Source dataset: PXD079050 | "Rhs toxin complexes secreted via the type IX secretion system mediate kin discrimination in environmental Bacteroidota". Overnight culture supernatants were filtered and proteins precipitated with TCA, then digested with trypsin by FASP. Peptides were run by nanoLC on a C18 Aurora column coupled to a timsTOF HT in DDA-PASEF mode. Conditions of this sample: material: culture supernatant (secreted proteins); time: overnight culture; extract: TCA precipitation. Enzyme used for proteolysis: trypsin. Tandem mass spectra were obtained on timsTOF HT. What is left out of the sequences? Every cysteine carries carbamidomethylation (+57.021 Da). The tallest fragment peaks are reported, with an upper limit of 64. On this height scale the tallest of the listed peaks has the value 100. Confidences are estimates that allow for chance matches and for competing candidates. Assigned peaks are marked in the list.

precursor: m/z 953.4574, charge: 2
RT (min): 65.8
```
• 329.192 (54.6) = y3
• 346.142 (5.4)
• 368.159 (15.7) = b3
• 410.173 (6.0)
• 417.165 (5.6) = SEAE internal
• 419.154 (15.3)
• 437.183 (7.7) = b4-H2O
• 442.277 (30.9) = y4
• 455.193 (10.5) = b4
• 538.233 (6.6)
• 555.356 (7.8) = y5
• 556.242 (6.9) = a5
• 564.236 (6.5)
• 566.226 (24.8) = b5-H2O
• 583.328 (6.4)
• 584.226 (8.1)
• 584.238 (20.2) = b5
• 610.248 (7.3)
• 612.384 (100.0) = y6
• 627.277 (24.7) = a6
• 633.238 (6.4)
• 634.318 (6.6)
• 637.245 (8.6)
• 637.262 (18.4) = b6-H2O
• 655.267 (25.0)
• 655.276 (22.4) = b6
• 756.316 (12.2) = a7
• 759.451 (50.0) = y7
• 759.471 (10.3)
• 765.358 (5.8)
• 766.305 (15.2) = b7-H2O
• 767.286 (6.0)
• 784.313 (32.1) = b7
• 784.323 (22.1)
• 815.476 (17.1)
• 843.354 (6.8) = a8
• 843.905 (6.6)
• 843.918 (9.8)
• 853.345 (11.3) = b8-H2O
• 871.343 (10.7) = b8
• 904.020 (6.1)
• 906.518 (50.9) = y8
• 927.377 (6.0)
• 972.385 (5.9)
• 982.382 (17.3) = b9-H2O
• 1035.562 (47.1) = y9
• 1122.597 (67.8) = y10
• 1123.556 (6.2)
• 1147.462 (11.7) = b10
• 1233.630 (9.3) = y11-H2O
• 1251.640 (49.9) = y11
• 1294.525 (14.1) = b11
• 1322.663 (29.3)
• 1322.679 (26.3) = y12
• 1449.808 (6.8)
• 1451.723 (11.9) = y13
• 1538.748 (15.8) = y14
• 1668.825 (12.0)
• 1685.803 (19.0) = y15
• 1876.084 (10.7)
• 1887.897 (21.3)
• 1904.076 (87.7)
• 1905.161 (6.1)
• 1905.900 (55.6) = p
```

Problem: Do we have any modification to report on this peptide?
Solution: No, none to report.

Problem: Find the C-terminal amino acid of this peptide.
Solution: Arginine (R).

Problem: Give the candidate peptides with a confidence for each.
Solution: GYFSEAESEFFGLIGPR (confidence 99%)

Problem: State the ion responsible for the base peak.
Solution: m/z 612.384 = y6; the last 6 residues (GLIGPR), charge 1+.

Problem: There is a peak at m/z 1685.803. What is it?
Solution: It is y15 at m/z 1685.803: the last 15 residues (FSEAESEFFGLIGPR), charge 1+.